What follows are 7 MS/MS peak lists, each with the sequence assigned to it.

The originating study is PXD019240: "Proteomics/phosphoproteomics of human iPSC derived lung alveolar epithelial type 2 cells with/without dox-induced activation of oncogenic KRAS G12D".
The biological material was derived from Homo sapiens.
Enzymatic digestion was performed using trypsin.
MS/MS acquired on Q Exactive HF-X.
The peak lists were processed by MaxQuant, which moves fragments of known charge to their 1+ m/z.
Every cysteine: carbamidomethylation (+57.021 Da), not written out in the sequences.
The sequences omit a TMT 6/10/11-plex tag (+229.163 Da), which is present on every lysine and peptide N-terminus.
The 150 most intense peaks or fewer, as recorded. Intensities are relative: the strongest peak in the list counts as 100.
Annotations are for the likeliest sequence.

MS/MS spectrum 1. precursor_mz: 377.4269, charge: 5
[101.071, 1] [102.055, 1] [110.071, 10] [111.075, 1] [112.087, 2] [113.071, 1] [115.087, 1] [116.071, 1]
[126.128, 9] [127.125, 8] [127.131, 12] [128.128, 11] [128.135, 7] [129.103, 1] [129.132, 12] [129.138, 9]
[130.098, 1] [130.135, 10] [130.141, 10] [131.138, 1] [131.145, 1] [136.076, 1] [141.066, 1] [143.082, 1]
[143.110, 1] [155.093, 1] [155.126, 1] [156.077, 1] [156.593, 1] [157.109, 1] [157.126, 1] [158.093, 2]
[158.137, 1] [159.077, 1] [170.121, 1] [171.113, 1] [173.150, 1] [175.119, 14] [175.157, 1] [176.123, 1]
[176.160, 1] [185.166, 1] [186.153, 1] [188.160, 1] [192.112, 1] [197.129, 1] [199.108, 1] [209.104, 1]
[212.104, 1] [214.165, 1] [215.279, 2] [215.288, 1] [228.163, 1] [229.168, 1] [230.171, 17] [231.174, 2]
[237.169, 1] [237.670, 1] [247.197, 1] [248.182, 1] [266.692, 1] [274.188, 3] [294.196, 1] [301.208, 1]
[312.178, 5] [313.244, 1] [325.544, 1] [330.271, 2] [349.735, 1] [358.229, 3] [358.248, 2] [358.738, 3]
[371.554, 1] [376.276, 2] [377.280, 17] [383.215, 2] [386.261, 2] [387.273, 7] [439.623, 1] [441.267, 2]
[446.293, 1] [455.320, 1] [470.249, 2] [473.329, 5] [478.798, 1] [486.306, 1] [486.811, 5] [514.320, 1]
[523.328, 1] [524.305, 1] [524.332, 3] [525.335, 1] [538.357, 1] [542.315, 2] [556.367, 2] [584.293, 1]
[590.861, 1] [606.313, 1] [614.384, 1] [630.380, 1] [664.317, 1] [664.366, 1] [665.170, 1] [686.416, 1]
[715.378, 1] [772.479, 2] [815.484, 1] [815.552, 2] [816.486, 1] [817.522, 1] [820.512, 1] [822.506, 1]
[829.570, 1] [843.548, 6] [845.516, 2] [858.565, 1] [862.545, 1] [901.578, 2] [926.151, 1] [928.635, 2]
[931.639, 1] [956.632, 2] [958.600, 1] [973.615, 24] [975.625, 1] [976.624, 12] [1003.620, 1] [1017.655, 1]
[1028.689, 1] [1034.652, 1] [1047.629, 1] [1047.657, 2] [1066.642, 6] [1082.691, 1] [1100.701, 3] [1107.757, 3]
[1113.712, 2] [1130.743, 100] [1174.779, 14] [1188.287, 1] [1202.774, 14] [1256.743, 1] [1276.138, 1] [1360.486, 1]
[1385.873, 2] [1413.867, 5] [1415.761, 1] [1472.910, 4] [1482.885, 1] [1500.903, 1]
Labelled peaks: y1 +R (175.119) | y2 +H (312.178) | y2++ (156.593) | y3 +A (383.215) | y3++ (192.112) | y4 +S (470.249) | y5 +N (584.293) | b2++ +EK (358.738) | b3 +E (845.516) | b4 +K (1202.774) | b6 +PN (1413.867) | b7 +S (1500.903) | y1-H2O (157.109) | y1-NH3 (158.093) | y6-NH3 (664.317) | b2-H2O++ (349.735) | b7-H2O (1482.885) | a3 (817.522) | a4 (1174.779) | a6 (1385.873) | a7 (1472.910) | imm E (102.055) | imm H (110.071) | imm R-NH3 (112.087) | whole tag (230.171) | tag reporter (126.128) | tag reporter (127.125) | tag reporter (127.131) | tag reporter (128.128) | tag reporter (128.135) | tag reporter (129.132) | tag reporter (129.138) | tag reporter (130.135) | tag reporter (130.141) | tag reporter (131.138) | tag reporter (131.145) | imm H M+1 (111.075) | y1 M+1 (176.123) | whole tag M+1 (231.174)
Peptide matches:
* EKEKPNSAHR - almost certain, 99%
Molecular formula: C73[13C]12H142N21[15N]3O23
Source protein: Protein diaphanous homolog 1 (DIAPH1, O60610)

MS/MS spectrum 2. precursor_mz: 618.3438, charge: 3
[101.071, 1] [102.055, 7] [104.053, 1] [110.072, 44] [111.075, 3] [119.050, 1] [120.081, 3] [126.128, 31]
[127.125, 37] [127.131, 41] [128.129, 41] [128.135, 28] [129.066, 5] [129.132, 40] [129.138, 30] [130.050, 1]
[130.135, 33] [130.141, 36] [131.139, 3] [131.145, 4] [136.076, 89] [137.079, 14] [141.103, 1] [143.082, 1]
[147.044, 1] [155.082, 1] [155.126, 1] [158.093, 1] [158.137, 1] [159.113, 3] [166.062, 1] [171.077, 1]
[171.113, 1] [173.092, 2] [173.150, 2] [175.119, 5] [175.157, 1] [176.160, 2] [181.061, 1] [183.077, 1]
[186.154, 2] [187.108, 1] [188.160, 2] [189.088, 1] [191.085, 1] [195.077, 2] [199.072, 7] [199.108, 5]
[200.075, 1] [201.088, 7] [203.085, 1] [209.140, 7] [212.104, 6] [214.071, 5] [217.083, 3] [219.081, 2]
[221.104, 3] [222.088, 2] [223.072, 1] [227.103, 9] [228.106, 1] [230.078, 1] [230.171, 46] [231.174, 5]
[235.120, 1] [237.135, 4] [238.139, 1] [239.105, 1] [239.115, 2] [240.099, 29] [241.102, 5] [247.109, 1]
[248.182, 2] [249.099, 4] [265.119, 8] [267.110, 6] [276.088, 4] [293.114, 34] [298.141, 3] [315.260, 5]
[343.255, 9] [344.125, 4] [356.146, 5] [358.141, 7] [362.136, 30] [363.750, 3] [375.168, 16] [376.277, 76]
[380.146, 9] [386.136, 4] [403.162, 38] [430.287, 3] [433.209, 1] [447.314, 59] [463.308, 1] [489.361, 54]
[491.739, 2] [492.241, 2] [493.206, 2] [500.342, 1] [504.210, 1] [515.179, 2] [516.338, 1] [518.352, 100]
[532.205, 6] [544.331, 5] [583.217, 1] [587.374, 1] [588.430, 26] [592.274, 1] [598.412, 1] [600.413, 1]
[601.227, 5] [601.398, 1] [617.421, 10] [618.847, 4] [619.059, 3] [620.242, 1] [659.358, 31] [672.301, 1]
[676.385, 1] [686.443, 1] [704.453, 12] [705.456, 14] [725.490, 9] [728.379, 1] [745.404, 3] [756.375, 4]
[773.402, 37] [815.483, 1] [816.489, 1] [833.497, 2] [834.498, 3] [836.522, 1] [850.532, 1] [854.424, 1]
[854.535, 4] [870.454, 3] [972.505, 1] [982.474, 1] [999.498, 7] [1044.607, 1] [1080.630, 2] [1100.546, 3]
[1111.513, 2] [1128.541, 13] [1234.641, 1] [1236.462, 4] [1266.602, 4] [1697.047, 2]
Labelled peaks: y1 +K (376.277) | y2 +L (489.361) | y3 +V (588.430) | y4 +H (725.490) | y5 +E (854.535) | y7 +PE (1080.630) | b1 +I (343.255) | b2 +S (430.287) | b3 +N (544.331) | b4 +D (659.358) | b5 +N (773.402) | b6 +P (870.454) | b7 +E (999.498) | b8 +E (1128.541) | y5-H2O (836.522) | b5-NH3 (756.375) | b7-NH3 (982.474) | b8-NH3 (1111.513) | a1 (315.260) | a3 (516.338) | a5 (745.404) | a8 (1100.546) | internal-PEE (356.146) | internal-PEEH (493.206) | internal-PEEHV (592.274) | imm E (102.055) | imm H (110.072) | whole tag (230.171) | tag reporter (126.128) | tag reporter (127.125) | tag reporter (127.131) | tag reporter (128.129) | tag reporter (128.135) | tag reporter (129.132) | tag reporter (129.138) | tag reporter (130.135) | tag reporter (130.141) | tag reporter (131.139) | tag reporter (131.145) | imm H M+1 (111.075) | whole tag M+1 (231.174)
Peptide matches:
* ISNDNPEEHVLK - almost certain, 99%
Molecular formula: C75[13C]8H135N19[15N]2O26
Source protein: Activity-dependent neuroprotector homeobox protein (ADNP, Q9H2P0)

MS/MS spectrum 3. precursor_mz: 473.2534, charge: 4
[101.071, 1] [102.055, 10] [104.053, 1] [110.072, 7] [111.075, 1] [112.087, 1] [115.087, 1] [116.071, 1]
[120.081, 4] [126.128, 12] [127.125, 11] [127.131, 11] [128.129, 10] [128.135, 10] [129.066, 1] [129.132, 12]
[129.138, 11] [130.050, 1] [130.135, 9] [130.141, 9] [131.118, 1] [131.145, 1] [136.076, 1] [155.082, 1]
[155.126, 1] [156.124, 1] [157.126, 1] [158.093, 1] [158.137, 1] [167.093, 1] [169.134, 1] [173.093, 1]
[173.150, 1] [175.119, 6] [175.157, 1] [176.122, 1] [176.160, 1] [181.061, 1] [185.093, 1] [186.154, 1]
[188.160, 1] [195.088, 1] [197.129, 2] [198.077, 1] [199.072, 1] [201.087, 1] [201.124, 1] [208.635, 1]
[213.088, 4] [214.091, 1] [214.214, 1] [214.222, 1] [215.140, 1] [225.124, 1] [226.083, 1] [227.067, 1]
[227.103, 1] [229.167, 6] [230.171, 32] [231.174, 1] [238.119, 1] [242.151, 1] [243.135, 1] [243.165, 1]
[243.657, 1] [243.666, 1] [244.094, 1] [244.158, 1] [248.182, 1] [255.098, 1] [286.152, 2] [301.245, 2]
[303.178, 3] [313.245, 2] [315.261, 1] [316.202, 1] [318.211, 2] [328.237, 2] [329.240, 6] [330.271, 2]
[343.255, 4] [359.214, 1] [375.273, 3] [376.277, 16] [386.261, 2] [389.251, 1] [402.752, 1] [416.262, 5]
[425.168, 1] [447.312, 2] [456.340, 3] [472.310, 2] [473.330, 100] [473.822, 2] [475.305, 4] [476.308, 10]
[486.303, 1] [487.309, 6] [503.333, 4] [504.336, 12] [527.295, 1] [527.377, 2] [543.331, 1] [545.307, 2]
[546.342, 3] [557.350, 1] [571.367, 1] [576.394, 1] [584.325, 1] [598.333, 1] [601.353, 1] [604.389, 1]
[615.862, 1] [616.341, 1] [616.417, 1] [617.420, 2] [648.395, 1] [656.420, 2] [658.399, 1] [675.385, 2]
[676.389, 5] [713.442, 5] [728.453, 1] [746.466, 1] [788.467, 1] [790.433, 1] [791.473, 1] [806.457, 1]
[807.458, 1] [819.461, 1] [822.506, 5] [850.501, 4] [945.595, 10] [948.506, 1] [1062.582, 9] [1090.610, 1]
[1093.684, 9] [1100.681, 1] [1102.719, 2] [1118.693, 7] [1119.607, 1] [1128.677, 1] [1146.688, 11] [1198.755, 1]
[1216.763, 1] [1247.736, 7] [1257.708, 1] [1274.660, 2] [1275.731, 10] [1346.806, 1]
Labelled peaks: y1 +R (175.119) | y2 +Q (303.178) | y3 +L (416.262) | y3++ (208.635) | y4 +E (545.307) | y5 +A (616.341) | b1 +L (343.255) | b2 +L (456.340) | b3 +A (527.377) | b4 +E (656.420) | b5 +G (713.442) | b6 +H (850.501) | b8 +PD (1062.582) | b10 +PD (1274.660) | y1-NH3 (158.093) | y2-NH3 (286.152) | y4-H2O (527.295) | y5-H2O (598.333) | a1 (315.261) | a6 (822.506) | imm Q (101.071) | imm E (102.055) | imm H (110.072) | imm R-NH3 (112.087) | whole tag (230.171) | tag reporter (126.128) | tag reporter (127.125) | tag reporter (127.131) | tag reporter (128.129) | tag reporter (128.135) | tag reporter (129.132) | tag reporter (129.138) | tag reporter (130.135) | tag reporter (130.141) | tag reporter (131.145) | imm H M+1 (111.075) | y1 M+1 (176.122) | whole tag M+1 (231.174)
Peptide matches:
* LLAEGHPDPDAELQR - almost certain, 99%
Molecular formula: C79[13C]4H133N22[15N]O27
Source protein: RNA-binding protein 25 (RBM25, P49756)

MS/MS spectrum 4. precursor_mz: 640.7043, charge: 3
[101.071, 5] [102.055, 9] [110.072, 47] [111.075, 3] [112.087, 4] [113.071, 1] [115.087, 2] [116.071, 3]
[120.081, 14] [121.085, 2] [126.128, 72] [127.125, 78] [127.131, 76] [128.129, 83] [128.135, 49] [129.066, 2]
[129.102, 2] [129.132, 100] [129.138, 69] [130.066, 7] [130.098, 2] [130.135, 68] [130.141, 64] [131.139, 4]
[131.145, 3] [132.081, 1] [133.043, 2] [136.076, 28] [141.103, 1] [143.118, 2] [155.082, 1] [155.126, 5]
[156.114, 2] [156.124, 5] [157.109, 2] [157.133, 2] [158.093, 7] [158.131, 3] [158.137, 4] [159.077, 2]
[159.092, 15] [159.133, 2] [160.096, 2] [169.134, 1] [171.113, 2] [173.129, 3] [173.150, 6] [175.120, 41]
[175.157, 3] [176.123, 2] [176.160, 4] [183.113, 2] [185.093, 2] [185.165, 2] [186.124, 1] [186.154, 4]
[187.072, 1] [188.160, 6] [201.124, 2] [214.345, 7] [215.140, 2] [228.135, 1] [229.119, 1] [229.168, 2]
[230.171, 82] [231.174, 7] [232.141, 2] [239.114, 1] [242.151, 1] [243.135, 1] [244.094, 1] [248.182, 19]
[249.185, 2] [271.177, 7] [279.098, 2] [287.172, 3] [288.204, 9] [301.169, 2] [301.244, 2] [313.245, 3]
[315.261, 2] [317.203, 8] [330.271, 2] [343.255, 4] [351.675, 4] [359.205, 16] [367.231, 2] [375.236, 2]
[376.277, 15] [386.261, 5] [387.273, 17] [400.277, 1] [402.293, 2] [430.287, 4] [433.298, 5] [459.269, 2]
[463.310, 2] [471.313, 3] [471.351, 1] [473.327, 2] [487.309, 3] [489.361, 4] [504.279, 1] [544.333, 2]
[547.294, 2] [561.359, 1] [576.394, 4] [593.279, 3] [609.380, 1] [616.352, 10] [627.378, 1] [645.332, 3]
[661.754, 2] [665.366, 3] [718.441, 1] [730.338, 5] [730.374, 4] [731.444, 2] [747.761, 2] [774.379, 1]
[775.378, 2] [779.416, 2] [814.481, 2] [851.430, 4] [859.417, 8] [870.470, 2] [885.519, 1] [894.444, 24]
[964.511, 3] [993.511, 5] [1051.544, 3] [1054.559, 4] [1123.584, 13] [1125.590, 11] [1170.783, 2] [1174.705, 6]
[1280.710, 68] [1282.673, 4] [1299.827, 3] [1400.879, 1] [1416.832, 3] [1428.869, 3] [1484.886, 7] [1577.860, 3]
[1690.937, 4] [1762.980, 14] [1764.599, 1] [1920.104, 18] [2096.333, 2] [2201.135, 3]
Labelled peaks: y1 +R (175.120) | y2 +I (288.204) | y3 +S (375.236) | y4 +E (504.279) | y11 (1577.860) | b1 +I (343.255) | b6 (1174.705) | b8 +LE (1416.832) | y1-H2O (157.109) | y1-NH3 (158.093) | y2-NH3 (271.177) | a1 (315.261) | prec (1920.104) | imm E (102.055) | imm R-NH3 (112.087) | imm C(cam) (133.043) | whole tag (230.171) | tag reporter (126.128) | tag reporter (127.125) | tag reporter (127.131) | tag reporter (128.129) | tag reporter (128.135) | tag reporter (129.132) | tag reporter (129.138) | tag reporter (130.135) | tag reporter (130.141) | tag reporter (131.139) | tag reporter (131.145) | y1 M+1 (176.123) | whole tag M+1 (231.174)
Peptide matches:
* IKLCNSLEESIR - highly likely, 90%
Molecular formula: C77[13C]8H148N20[15N]2O25S
Source protein: Regulator of nonsense transcripts 2 (UPF2, Q9HAU5)

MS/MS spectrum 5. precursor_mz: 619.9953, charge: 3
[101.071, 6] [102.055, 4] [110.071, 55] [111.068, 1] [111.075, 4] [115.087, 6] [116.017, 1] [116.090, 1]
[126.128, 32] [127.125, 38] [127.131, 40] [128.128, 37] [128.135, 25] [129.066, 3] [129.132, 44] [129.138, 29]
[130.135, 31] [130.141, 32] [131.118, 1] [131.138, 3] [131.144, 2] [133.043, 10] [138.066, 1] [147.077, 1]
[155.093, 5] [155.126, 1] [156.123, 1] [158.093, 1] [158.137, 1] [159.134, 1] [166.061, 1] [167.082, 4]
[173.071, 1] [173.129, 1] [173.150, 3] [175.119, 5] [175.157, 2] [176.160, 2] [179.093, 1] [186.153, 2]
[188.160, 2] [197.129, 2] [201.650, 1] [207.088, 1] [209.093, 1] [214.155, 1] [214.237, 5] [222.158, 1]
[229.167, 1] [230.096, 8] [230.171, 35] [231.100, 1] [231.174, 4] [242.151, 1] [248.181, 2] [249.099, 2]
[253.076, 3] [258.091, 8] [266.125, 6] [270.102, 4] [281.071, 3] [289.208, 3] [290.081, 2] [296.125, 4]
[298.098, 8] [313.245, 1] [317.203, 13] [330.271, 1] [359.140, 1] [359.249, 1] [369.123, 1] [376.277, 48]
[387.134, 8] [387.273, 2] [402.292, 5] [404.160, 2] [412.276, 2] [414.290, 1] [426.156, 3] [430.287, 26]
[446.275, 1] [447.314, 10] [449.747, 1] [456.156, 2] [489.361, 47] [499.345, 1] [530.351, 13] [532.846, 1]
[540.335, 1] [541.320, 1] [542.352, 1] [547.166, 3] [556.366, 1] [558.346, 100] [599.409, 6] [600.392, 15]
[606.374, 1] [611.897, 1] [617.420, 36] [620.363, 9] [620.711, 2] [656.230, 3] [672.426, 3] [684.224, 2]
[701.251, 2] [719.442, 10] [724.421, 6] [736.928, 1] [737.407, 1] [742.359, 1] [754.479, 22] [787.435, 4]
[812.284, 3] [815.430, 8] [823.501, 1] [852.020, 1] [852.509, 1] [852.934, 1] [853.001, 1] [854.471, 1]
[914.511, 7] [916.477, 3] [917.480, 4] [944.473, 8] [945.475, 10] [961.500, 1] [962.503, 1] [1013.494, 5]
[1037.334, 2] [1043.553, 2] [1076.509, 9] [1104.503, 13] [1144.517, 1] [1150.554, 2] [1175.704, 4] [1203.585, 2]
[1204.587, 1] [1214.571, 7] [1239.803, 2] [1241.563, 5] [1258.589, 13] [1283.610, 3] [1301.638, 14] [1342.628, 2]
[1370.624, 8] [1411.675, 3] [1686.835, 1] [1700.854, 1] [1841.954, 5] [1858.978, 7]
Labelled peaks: y1 +K (376.277) | y2 +I (489.361) | y3 +Q (617.420) | y4 +H (754.479) | y5 +C (914.511) | y6 +E (1043.553) | y7 +C (1203.585) | b1 +S (317.203) | b2 +L (430.287) | b3 +Q (558.346) | b5 +PC (815.430) | b6 +E (944.473) | b7 +C (1104.503) | b8 +H (1241.563) | y1-NH3 (359.249) | y3-H2O (599.409) | y3-NH3 (600.392) | y8-NH3 (1283.610) | y9-NH3 (1411.675) | b2-H2O (412.276) | b3-H2O (540.335) | b3-NH3 (541.320) | a1 (289.208) | a2 (402.292) | a3 (530.351) | a5 (787.435) | a6 (916.477) | a7 (1076.509) | internal-LQ-CO (214.155) | internal-PC-CO (230.096) | internal-LQ (242.151) | internal-PC (258.091) | internal-HQ (266.125) | internal-CH-CO (270.102) | internal-CE (290.081) | internal-CH (298.098) | internal-PCE-H2O (369.123) | internal-PCE (387.134) | internal-CHQ (426.156) | internal-PCEC (547.166) | internal-PCECH (684.224) | internal-PCECHQ (812.284) | imm Q (101.071) | imm E (102.055) | imm H (110.071) | imm C(cam) (133.043) | whole tag (230.171) | tag reporter (126.128) | tag reporter (127.125) | tag reporter (127.131) | tag reporter (128.128) | tag reporter (128.135) | tag reporter (129.132) | tag reporter (129.138) | tag reporter (130.135) | tag reporter (130.141) | tag reporter (131.138) | tag reporter (131.144) | imm H M+1 (111.075) | internal-PC-CO M+1 (231.100) | whole tag M+1 (231.174) | y7 M+1 (1204.587)
Peptide matches:
* SLQPCECHQIK - almost certain, 99%
Molecular formula: C73[13C]8H134N20[15N]2O23S2
Source protein: WD repeat-containing protein 70 (WDR70, Q9NW82)

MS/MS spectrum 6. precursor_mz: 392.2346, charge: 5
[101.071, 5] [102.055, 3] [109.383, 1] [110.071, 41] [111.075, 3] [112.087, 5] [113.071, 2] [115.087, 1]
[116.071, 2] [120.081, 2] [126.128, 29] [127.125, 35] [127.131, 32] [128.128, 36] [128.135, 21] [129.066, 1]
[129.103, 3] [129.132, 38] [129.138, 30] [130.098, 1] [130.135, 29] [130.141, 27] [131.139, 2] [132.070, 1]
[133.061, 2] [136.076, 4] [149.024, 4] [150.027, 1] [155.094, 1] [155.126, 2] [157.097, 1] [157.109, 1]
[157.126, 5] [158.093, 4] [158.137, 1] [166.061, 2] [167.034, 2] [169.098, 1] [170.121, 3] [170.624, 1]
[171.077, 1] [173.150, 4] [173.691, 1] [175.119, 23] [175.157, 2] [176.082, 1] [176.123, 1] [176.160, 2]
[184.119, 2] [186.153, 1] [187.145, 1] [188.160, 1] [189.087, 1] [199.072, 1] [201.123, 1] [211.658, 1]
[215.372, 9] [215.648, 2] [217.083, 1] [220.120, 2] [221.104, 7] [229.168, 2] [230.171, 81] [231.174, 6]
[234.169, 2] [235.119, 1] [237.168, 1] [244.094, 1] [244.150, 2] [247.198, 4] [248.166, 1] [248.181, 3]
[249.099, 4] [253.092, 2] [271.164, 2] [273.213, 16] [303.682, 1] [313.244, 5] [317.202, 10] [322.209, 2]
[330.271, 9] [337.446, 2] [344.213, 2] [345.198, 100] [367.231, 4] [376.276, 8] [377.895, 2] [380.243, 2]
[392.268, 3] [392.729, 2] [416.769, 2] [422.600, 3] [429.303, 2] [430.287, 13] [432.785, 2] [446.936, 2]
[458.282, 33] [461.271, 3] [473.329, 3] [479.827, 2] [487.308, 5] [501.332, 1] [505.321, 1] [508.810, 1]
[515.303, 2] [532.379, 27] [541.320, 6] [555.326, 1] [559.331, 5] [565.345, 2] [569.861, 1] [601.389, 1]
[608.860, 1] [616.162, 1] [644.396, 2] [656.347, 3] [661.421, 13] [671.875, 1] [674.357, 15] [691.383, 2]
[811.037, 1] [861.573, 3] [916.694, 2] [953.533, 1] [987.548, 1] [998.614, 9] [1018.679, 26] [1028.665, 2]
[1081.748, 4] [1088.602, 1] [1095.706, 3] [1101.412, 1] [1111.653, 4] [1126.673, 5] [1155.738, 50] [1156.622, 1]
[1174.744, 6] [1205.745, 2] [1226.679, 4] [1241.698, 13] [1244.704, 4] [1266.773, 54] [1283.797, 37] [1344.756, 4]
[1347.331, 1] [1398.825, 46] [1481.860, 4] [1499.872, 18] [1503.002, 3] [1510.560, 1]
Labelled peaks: y1 +R (175.119) | y2 +K (532.379) | y3 +E (661.421) | y4 +K (1018.679) | y5 +H (1155.738) | y6 +Q (1283.797) | y7 +D (1398.825) | y8 +T (1499.872) | b1 +D (345.198) | b2 +L (458.282) | b3 +T (559.331) | b4 +D (674.357) | y1-H2O (157.109) | y1-NH3 (158.093) | y3-NH3 (644.396) | y3-H2O++ (322.209) | y4-NH3++ (501.332) | y5-NH3++ (569.861) | y6-NH3 (1266.773) | y8-H2O (1481.860) | b3-H2O (541.320) | b4-H2O (656.347) | a1 (317.202) | a2 (430.287) | internal-TD-CO (189.087) | internal-TD-H2O (199.072) | internal-TD (217.083) | internal-DQ (244.094) | internal-KE (487.308) | imm Q (101.071) | imm E (102.055) | imm H (110.071) | imm R-NH3 (112.087) | whole tag (230.171) | tag reporter (126.128) | tag reporter (127.125) | tag reporter (127.131) | tag reporter (128.128) | tag reporter (128.135) | tag reporter (129.132) | tag reporter (129.138) | tag reporter (130.135) | tag reporter (130.141) | tag reporter (131.139) | imm H M+1 (111.075) | y1 M+1 (176.123) | whole tag M+1 (231.174)
Peptide matches:
* DLTDQHKEKR - almost certain, 99%
Molecular formula: C76[13C]12H148N21[15N]3O25
Source protein: Zinc finger protein Rlf (RLF, Q13129)

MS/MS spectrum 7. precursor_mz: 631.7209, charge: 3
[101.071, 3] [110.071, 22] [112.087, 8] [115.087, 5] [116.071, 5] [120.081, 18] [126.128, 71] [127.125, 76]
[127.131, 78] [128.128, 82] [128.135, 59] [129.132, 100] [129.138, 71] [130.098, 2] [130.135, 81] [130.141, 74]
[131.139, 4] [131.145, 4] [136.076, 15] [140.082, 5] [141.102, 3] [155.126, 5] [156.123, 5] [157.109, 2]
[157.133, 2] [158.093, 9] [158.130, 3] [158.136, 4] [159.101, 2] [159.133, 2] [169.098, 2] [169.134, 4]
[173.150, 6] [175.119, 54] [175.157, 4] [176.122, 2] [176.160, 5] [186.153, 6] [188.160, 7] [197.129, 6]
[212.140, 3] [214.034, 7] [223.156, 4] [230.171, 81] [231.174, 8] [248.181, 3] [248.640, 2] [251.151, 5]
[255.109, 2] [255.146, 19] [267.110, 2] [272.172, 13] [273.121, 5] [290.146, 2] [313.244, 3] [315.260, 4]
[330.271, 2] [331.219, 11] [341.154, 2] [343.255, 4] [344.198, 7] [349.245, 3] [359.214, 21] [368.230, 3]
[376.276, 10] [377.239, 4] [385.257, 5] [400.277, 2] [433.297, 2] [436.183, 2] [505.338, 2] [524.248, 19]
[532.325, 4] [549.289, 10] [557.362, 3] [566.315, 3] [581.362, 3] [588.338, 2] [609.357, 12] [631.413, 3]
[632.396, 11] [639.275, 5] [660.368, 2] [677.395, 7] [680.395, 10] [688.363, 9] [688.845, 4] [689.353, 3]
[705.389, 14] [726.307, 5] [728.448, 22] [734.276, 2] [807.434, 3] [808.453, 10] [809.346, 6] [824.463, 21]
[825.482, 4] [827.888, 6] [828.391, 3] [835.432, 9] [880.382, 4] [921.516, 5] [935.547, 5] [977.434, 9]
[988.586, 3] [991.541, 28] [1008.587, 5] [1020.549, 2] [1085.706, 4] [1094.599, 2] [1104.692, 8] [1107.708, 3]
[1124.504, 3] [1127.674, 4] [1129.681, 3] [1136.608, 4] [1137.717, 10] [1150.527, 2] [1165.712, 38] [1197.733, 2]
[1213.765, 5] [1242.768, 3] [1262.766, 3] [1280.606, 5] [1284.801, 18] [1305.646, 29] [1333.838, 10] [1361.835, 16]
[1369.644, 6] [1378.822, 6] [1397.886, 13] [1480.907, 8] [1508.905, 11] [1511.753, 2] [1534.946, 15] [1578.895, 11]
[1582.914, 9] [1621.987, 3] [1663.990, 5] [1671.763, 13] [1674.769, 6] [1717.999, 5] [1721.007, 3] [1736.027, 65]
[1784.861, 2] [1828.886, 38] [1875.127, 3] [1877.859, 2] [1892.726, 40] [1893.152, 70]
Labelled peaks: y1 +R (175.119) | y2 +P (272.172) | y3 +L (385.257) | y4 +F (532.325) | y6 +PV (728.448) | y7 +K (1085.706) | y8 +Q (1213.765) | y9 +A (1284.801) | y10 +L (1397.886) | y11 +H (1534.946) | b1 +E (359.214) | b2++ +H (248.640) | b3 +L (609.357) | b4 +A (680.395) | b5 +Q (808.453) | b6 +K (1165.712) | b7 +P (1262.766) | b8 +V (1361.835) | b9 +F (1508.905) | b10 +L (1621.987) | y1-H2O (157.109) | y1-NH3 (158.093) | y2-NH3 (255.146) | y3-NH3 (368.230) | a1 (331.219) | a3 (581.362) | a6 (1137.717) | a8 (1333.838) | a9 (1480.907) | prec (1893.152) | internal-PVF (344.198) | internal-AQK (557.362) | imm Q (101.071) | imm H (110.071) | imm R-NH3 (112.087) | imm F (120.081) | whole tag (230.171) | tag reporter (126.128) | tag reporter (127.125) | tag reporter (127.131) | tag reporter (128.128) | tag reporter (128.135) | tag reporter (129.132) | tag reporter (129.138) | tag reporter (130.135) | tag reporter (130.141) | tag reporter (131.139) | tag reporter (131.145) | y1 M+1 (176.122) | whole tag M+1 (231.174)
Peptide matches:
* EHLAQKPVFLPR - almost certain, 99%
Molecular formula: C83[13C]8H147N21[15N]2O20
Source protein: Paired amphipathic helix protein Sin3a (SIN3A, Q96ST3)